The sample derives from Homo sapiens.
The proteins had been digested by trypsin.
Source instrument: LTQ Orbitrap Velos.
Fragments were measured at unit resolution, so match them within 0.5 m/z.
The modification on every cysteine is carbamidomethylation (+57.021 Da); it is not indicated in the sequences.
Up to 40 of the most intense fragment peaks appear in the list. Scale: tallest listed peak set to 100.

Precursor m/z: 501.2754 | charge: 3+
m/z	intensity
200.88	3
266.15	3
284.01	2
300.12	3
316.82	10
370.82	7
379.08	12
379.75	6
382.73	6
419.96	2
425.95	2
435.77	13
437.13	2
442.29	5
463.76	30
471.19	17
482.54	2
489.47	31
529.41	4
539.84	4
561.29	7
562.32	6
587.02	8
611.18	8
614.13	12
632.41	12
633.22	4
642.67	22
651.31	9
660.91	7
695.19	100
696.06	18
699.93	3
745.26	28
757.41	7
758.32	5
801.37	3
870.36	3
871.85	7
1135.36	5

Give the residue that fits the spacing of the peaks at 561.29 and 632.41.
The distance between the peaks is 71.12, which fits the residue mass of alanine (A), 71.04.

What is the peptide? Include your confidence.
[+42.0106]-ASEDIAKLAETLAK - 99%

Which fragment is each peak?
{"y13++": 695.19, "y13+++": 463.76, "y7": 745.26, "b12++ or y12-H2O++": 642.67, "b9++": 471.19, "b8++": 435.77, "y6": 632.41, "b7++": 379.08, "y6++": 316.82, "y12++": 651.31, "y11++": 587.02, "b6-H2O": 611.18, "y5": 561.29, "b7": 757.41, "y10++": 529.41, "y6 isotope": 633.22, "b8": 870.36}